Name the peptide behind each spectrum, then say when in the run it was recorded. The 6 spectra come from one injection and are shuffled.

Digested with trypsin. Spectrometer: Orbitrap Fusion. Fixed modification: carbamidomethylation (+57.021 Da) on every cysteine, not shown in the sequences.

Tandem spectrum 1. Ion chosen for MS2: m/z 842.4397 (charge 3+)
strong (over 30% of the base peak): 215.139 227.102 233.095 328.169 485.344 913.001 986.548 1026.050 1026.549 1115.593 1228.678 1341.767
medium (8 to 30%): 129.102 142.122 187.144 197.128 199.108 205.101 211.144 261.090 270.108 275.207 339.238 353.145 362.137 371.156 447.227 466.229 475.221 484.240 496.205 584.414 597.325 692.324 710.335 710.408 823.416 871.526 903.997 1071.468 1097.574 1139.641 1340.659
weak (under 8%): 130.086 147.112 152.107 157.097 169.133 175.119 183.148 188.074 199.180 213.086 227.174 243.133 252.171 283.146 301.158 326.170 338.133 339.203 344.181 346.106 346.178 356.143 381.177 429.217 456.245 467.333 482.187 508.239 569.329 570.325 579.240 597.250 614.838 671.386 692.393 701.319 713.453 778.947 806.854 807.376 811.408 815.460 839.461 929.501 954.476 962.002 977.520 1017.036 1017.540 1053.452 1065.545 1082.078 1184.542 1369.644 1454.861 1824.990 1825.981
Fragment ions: 147.112 -> y1; 275.207 -> y2; 485.344 -> y4; 584.414 -> y5; 713.453 -> y6; 871.526 -> y8; 986.548 -> y9; 1115.593 -> y10; 1228.678 -> y11; 614.838 -> y11++; 1341.767 -> y12; 671.386 -> y12++; 1454.861 -> y13; 1824.990 -> y17; 913.001 -> y17++; 977.520 -> y18++; 1026.050 -> y19++; 215.139 -> b2; 346.178 -> b3; 475.221 -> b4; 701.319 -> b6; 1071.468 -> b10; 1184.542 -> b11; 129.102 -> y1-H2O; 130.086 -> y1-NH3; 467.333 -> y4-H2O; 1097.574 -> y10-H2O; 903.997 -> y17-H2O++; 1017.036 -> y19-H2O++; 1017.540 -> y19-NH3++; 197.128 -> b2-H2O; 328.169 -> b3-H2O; 1053.452 -> b10-H2O; 187.144 -> a2; 447.227 -> a4; 183.148 -> int. PL-CO; 199.108 -> int. EP-CO; 199.180 -> int. II-CO; 205.101 -> int. TM-CO; 211.144 -> int. PL; 227.102 -> int. EP; 227.174 -> int. II; 233.095 -> int. TM; 243.133 -> int. LE; 261.090 -> int. ME; 270.108 -> int. PGD; 326.170 -> int. EVP; 338.133 -> int. EPE-H2O; 339.238 -> int. PLK; 356.143 -> int. EPE; 362.137 -> int. TME; 371.156 -> int. PGDT; 381.177 -> int. PEPG; 484.240 -> int. PGDTI; 496.205 -> int. PEPGD; 597.250 -> int. PEPGDT; 597.325 -> int. PGDTII; 1026.549 -> y19++ iso1; 1825.981 -> y17 iso1
Peptide candidates:
1) LTMEPEPGDTIILEDGTEVPLKK (confidence 0.99)
Elution time: 38.4 minutes

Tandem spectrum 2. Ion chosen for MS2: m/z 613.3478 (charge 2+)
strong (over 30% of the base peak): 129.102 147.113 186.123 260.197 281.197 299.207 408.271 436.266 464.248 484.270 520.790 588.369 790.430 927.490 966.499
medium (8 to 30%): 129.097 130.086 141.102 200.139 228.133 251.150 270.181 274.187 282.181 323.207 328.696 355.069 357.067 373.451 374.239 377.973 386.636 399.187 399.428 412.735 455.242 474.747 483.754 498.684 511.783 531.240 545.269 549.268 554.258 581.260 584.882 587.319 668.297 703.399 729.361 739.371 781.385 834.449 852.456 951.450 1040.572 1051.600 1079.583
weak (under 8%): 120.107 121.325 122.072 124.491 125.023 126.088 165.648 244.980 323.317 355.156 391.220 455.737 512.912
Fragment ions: 147.113 -> y1; 260.197 -> y2; 374.239 -> y3; 588.369 -> y5; 703.399 -> y6; 790.430 -> y7; 927.490 -> y8; 464.248 -> y8++; 1040.572 -> y9; 520.790 -> y9++; 186.123 -> b2; 299.207 -> b3; 436.266 -> b4; 739.371 -> b7; 852.456 -> b8; 966.499 -> b9; 483.754 -> b9++; 1079.583 -> b10; 129.102 -> y1-H2O; 130.086 -> y1-NH3; 455.242 -> y8-H2O++; 455.737 -> y8-NH3++; 511.783 -> y9-H2O++; 281.197 -> b3-H2O; 282.181 -> b3-NH3; 834.449 -> b8-H2O; 474.747 -> b9-H2O++; 408.271 -> a4; 200.139 -> int. IN-CO; 228.133 -> int. IN; 251.150 -> int. LH
Peptide candidates:
1) GKLHSDTINLK (confidence 0.99)
Elution time: 25.1 minutes

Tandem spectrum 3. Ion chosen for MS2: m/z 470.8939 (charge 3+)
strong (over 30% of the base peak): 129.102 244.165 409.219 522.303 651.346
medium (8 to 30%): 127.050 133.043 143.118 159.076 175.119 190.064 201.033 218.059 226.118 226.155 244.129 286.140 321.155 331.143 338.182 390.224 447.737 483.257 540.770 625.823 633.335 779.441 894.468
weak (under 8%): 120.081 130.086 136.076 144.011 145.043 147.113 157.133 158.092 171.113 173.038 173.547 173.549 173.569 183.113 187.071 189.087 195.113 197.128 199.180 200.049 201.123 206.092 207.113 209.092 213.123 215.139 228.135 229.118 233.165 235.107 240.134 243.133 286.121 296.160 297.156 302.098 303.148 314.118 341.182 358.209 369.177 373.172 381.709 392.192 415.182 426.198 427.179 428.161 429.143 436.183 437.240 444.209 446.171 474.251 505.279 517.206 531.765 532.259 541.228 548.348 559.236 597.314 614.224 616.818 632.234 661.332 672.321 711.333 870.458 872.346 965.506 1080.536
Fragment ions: 175.119 -> y1; 338.182 -> y2; 409.219 -> y3; 522.303 -> y4; 651.346 -> y5; 779.441 -> y6; 390.224 -> y6++; 894.468 -> y7; 447.737 -> y7++; 965.506 -> y8; 483.257 -> y8++; 1080.536 -> y9; 540.770 -> y9++; 597.314 -> y10++; 625.823 -> y11++; 218.059 -> b2; 331.143 -> b3; 446.171 -> b4; 517.206 -> b5; 632.234 -> b6; 158.092 -> y1-NH3; 321.155 -> y2-NH3; 392.192 -> y3-NH3; 505.279 -> y4-NH3; 633.335 -> y5-H2O; 381.709 -> y6-NH3++; 474.251 -> y8-H2O++; 531.765 -> y9-H2O++; 532.259 -> y9-NH3++; 616.818 -> y11-H2O++; 200.049 -> b2-H2O; 428.161 -> b4-H2O; 614.224 -> b6-H2O; 872.346 -> b8-NH3; 436.183 -> b8-H2O++; 133.043 -> a1; 190.064 -> a2; 303.148 -> a3; 143.118 -> int. GL-CO; 159.076 -> int. DA-CO; 171.113 -> int. GL; 187.071 -> int. DA; 201.123 -> int. LD-CO; 207.113 -> int. AY-CO; 215.139 -> int. EL-CO; 229.118 -> int. LD; 235.107 -> int. AY; 243.133 -> int. EL; 244.129 -> int. DK; 286.140 -> int. GLD; 302.098 -> int. DAD; 373.172 -> int. DKE; 415.182 -> int. LDAD; 444.209 -> int. ADKE; 136.076 -> immonium Y
Peptide candidates:
1) CGLDADKELAYR (confidence 0.99)
Elution time: 29.8 minutes

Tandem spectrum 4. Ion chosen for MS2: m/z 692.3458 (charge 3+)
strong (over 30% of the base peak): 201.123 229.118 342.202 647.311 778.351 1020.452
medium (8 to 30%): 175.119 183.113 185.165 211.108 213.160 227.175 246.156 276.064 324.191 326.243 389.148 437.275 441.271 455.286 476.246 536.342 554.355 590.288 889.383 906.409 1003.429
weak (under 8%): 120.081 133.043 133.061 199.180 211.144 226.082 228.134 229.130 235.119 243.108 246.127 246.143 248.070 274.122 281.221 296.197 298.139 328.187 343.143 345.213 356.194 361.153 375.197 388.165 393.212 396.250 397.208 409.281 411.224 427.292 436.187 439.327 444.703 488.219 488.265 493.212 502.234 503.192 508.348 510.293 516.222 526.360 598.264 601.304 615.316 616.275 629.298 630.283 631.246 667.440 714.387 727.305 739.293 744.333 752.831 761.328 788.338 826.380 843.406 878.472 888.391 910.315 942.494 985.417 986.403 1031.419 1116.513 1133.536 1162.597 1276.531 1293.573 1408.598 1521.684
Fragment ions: 175.119 -> y1; 246.156 -> y2; 375.197 -> y3; 476.246 -> y4; 590.288 -> y5; 647.311 -> y6; 778.351 -> y7; 906.409 -> y8; 1020.452 -> y9; 1133.536 -> y10; 1293.573 -> y11; 1408.598 -> y12; 1521.684 -> y13; 229.118 -> b2; 342.202 -> b3; 455.286 -> b4; 554.355 -> b5; 667.440 -> b6; 942.494 -> b8; 229.130 -> y2-NH3; 629.298 -> y6-H2O; 630.283 -> y6-NH3; 888.391 -> y8-H2O; 889.383 -> y8-NH3; 444.703 -> y8-H2O++; 1003.429 -> y9-NH3; 1116.513 -> y10-NH3; 1276.531 -> y11-NH3; 752.831 -> y13-NH3++; 211.108 -> b2-H2O; 324.191 -> b3-H2O; 437.275 -> b4-H2O; 536.342 -> b5-H2O; 201.123 -> a2; 427.292 -> a4; 526.360 -> a5; 185.165 -> int. VL-CO; 199.180 -> int. LL-CO; 213.160 -> int. VL; 227.175 -> int. LL; 228.134 -> int. LN; 243.108 -> int. NQ; 246.127 -> int. CL-CO; 248.070 -> int. DC-CO; 274.122 -> int. CL; 276.064 -> int. DC; 326.243 -> int. VLL; 328.187 -> int. VLD; 356.194 -> int. LNQ; 388.165 -> int. CLN; 389.148 -> int. LDC; 439.327 -> int. LLVL; 441.271 -> int. LVLD; 488.219 -> int. VLDC; 502.234 -> int. LDCL; 503.192 -> int. DCLN; 516.222 -> int. CLNQ; 133.043 -> immonium C(cam)
Peptide candidates:
1) EVLLVLDCLNQMGNTEAR (confidence 0.99)
Elution time: 42.4 minutes

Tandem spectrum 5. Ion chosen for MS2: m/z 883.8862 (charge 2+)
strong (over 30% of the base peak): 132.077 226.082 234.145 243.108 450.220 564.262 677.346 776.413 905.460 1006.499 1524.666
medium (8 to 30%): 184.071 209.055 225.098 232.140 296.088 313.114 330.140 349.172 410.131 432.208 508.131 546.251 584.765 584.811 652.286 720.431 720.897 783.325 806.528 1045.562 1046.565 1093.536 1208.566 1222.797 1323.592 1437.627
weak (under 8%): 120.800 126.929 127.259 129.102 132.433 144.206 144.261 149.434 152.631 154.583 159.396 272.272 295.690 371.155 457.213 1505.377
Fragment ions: 234.145 -> y2; 349.172 -> y3; 450.220 -> y4; 564.262 -> y5; 677.346 -> y6; 776.413 -> y7; 905.460 -> y8; 1006.499 -> y9; 1093.536 -> y10; 1208.566 -> y11; 1323.592 -> y12; 1437.627 -> y13; 1524.666 -> y14; 243.108 -> b2; 330.140 -> b3; 129.102 -> y1-H2O; 432.208 -> y4-H2O; 546.251 -> y5-H2O; 225.098 -> b2-H2O; 226.082 -> b2-NH3; 313.114 -> b3-NH3
Peptide candidates:
1) NQSNDDSTEVLNTDSK (confidence 0.99)
Elution time: 27.5 minutes

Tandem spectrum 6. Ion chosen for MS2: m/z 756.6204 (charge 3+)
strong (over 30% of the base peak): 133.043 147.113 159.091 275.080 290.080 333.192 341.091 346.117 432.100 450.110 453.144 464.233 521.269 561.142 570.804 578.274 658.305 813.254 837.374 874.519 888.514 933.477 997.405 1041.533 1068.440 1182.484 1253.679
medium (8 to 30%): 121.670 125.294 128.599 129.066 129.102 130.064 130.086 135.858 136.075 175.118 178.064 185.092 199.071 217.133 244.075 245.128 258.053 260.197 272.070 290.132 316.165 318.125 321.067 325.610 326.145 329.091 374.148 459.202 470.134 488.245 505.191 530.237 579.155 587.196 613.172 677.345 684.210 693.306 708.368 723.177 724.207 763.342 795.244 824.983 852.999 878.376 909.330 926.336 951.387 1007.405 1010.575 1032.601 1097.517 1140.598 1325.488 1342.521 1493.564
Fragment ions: 147.113 -> y1; 333.192 -> y2; 464.233 -> y3; 578.274 -> y4; 677.345 -> y5; 837.374 -> y6; 997.405 -> y7; 1068.440 -> y8; 1182.484 -> y9; 1342.521 -> y10; 290.080 -> b2; 450.110 -> b3; 579.155 -> b4; 813.254 -> b6; 926.336 -> b7; 129.102 -> y1-H2O; 130.086 -> y1-NH3; 316.165 -> y2-NH3; 1325.488 -> y10-NH3; 272.070 -> b2-H2O; 432.100 -> b3-H2O; 561.142 -> b4-H2O; 724.207 -> b5-H2O; 795.244 -> b6-H2O; 275.080 -> int. CN; 290.132 -> int. MW-CO; 318.125 -> int. MW; 321.067 -> int. CC; 346.117 -> int. CNA; 374.148 -> int. CVN; 453.144 -> int. CEY; 459.202 -> int. AICN; 505.191 -> int. CVNM; 613.172 -> int. CCEY; 133.043 -> immonium C(cam); 136.075 -> immonium Y; 159.091 -> immonium W
Peptide candidates:
1) ECCEYAICNACCVNMWK (confidence 0.99)
Elution time: 37.6 minutes